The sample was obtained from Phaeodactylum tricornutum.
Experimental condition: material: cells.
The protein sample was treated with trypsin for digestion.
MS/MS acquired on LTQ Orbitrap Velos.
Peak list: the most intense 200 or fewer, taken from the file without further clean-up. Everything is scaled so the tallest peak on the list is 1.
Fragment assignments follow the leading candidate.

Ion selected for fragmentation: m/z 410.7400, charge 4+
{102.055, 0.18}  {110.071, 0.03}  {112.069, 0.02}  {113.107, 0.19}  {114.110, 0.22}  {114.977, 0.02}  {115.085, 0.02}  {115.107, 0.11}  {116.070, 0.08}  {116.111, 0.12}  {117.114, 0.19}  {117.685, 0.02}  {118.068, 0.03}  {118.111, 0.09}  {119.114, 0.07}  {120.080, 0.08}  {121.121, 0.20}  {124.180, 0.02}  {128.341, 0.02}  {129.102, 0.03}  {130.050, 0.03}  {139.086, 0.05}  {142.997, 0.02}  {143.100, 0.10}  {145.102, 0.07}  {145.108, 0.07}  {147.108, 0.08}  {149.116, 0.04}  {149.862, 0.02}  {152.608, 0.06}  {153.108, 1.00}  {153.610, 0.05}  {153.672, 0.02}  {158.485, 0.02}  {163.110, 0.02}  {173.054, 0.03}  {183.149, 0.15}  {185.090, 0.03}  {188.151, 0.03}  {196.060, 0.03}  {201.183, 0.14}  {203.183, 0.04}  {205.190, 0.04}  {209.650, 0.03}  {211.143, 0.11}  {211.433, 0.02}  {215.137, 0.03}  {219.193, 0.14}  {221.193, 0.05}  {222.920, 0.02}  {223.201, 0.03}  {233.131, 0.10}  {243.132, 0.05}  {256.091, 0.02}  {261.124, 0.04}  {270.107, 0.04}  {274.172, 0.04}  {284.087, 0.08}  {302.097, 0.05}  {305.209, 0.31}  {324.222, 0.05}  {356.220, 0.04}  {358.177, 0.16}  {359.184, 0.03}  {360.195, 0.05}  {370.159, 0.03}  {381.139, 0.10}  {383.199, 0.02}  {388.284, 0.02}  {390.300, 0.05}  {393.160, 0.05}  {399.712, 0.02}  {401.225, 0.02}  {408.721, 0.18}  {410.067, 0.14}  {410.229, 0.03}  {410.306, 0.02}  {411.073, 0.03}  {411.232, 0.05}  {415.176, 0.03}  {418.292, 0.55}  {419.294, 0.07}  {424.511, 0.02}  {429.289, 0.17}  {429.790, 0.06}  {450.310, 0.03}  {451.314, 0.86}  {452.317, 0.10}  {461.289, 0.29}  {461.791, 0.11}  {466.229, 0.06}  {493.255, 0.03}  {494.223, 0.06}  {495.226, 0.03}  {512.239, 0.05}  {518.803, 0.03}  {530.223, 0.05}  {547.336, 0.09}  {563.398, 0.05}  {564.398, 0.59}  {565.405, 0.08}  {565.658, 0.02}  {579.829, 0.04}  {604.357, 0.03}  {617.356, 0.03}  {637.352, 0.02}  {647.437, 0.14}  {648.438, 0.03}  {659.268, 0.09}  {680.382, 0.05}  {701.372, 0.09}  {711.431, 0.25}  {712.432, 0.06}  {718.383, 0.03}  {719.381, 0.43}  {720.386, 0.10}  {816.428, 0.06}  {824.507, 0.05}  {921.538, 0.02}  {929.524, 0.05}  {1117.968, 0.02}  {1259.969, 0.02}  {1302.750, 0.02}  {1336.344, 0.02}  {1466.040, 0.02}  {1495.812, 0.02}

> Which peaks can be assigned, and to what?
451.31 -> y1, 564.40 -> y2, 711.43 -> y3, 356.22 -> y3++, 824.51 -> y4, 461.29 -> y5++, 518.80 -> y6++, 418.29 -> b1, 547.34 -> b2, 604.36 -> b3, 719.38 -> b4, 816.43 -> b5, 929.52 -> b6, 647.44 -> y3-CH4SO, 324.22 -> y3-CH4SO++, 429.29 -> y5-CH4SO++, 701.37 -> b4-H2O, 390.30 -> a1, 270.11 -> int GDP, 284.09 -> int EGD-H2O, 302.10 -> int EGD, 358.18 -> int PLM(ox), 102.06 -> immonium E, 305.21 -> tag ion, 113.11 -> reporter ion, 114.11 -> reporter ion, 115.11 -> reporter ion, 116.11 -> reporter ion, 117.11 -> reporter ion, 118.11 -> reporter ion, 119.11 -> reporter ion, 121.12 -> reporter ion, 359.18 -> int PLM(ox) M+1, 419.29 -> b1 M+1, 429.79 -> y5-CH4SO++ M+1, 452.32 -> y1 M+1, 461.79 -> y5++ M+1, 565.41 -> y2 M+1, 648.44 -> y3-CH4SO M+1, 712.43 -> y3 M+1, 720.39 -> b4 M+1

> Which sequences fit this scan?
(itraq8)-LEGDPLM(ox)IK(itraq8) 0.90

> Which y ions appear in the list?
y1, y2, y3, y4, y5 and y6.

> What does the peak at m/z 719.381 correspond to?
Assignment for m/z 719.381: b4, i.e. the first 4 residues (LEGD), charge 1+.

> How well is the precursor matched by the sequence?
That is an error of -10.2 ppm, since the calculated m/z is 410.7442.